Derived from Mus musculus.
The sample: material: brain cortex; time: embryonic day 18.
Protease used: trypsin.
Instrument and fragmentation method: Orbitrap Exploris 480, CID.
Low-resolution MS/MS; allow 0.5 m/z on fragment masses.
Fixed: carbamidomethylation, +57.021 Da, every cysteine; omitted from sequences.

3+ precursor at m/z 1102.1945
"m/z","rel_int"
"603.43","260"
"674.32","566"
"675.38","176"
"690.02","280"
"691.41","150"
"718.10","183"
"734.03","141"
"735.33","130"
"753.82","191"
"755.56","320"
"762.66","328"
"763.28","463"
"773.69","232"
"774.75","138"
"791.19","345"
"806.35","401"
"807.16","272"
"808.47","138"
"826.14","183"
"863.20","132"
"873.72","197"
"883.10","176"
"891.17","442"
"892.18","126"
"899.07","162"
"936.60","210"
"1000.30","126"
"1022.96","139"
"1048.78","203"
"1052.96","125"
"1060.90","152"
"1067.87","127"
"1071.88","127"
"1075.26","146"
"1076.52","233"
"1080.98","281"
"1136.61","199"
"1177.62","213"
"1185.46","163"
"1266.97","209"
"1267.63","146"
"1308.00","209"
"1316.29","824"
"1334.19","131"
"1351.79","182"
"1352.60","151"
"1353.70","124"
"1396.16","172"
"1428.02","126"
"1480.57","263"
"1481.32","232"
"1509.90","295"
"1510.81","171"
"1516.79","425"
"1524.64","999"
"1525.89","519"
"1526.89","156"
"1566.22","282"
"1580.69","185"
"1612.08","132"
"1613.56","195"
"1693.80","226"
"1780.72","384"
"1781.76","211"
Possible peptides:
1) AITSAQGEHQINQMALSPSGSM[Oxidation]LYVASGNAVR: 90%
Mods: oxidation on M22
Elemental formula: C138H226N42O48S2
Monoisotopic mass: 3303.5976 Da
Mass error: -10.9 ppm
Explained intensity: 50%
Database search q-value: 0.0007
From protein: Kinesin-like protein KIF21B (Kif21b, Q9QXL1)
Position in protein: 1407-1438
Neutral mass: 3303.562 Da
Residues the ladder does not order: A1-I11, N12-Q13, P18-L23, S27-N29, A30-V31
Explained peaks: y15 at 1524.64 | b25^2 at 1316.29 | y7 at 674.32 | y15^2 at 763.28 | b17^2 at 891.17 | y16^2 at 806.35 | b17 at 1780.72 | b15^2 at 791.19 | b14^2 at 755.56 | b31^2 at 1566.22 | b13^2 at 690.02 | b29^2 at 1480.57 | y6 at 603.43 | b16 at 1693.80 | b17 13C at 1781.76 | y9 at 936.60 | b24^2 at 1266.97 | b11 at 1136.61 | b15 at 1580.69 | b26^2 at 1351.79 | y7 13C at 675.38 | b23^2 at 1185.46 | y17^2 at 863.20